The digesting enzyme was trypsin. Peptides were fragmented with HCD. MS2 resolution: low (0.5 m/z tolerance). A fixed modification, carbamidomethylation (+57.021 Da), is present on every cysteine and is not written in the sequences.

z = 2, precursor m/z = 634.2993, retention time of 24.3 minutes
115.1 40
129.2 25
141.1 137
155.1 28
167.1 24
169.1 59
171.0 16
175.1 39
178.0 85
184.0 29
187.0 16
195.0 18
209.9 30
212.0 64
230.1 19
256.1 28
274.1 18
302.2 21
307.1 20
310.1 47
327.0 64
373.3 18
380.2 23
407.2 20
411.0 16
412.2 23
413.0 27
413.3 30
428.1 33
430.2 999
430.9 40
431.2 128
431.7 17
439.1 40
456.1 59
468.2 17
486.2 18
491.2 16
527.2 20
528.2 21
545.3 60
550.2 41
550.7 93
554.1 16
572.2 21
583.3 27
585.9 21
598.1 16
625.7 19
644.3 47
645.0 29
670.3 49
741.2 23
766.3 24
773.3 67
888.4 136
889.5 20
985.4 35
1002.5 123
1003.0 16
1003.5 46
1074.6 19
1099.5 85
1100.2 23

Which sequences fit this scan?
- PAPNDEVDPGTR (high)

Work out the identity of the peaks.
430.2 is y4 | 141.1 is a2 | 888.4 is y8 | 1002.5 is y9 | 550.7 is y10^2+ | 1099.5 is y10 | 773.3 is y7 | 545.3 is y5 | 169.1 is b2 | 644.3 is y6 | 175.1 is y1 | 985.4 is y9-NH3 | 412.2 is y4-H2O | 380.2 is b4 | 585.9 is y11^2+ | 528.2 is y5-NH3 | 527.2 is y5-H2O | 889.5 is y8 iso1

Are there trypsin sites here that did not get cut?
No, none.

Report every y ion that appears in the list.
y1, y4, y5, y6, y7, y8, y9, y10 and y11.